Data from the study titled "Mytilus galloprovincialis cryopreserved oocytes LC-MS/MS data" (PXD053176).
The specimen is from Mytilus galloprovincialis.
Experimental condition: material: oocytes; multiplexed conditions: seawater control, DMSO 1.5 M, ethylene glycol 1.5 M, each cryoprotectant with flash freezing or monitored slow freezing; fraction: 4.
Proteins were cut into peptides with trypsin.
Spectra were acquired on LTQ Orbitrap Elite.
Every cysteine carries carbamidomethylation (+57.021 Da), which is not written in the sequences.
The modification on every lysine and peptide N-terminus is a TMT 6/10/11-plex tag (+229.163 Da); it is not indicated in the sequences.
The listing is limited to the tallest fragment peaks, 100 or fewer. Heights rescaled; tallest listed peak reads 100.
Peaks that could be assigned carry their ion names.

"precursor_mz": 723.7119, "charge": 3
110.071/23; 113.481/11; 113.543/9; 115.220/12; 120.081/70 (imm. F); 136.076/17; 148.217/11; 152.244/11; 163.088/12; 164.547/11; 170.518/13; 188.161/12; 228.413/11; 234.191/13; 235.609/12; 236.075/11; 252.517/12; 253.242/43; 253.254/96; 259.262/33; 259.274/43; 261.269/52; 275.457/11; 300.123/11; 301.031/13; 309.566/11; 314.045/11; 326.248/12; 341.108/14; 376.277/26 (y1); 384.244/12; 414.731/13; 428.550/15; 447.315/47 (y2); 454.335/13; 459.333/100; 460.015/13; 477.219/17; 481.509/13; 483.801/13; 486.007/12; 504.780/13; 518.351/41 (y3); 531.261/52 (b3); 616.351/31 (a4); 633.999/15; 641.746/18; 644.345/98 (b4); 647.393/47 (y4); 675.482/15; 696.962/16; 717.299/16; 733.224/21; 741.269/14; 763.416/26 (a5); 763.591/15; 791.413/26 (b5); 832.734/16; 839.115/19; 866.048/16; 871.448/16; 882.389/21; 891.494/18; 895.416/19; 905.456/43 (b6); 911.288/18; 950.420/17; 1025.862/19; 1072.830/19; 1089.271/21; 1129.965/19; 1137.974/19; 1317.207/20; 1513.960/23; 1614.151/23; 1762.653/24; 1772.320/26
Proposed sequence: DEGIFNQNDFLEAAK
Reliability: 0.99
Modifications: only the fixed ones
Elemental formula: C91[13C]8H151N21[15N]2O31
Calculated mass: 2168.1155 Da
Precursor mass error: -0.8 ppm
Cleavages seen: 8 of 14
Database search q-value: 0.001
Protein match: Glutathione S-transferase kappa (MGAL_10B065926, A0A8B6DPN9)
Location: 132-146
Taxon: Mytilus galloprovincialis
Measured neutral mass: 2168.114 Da
Order not shown by the fragments: D1-G3, Q7-L11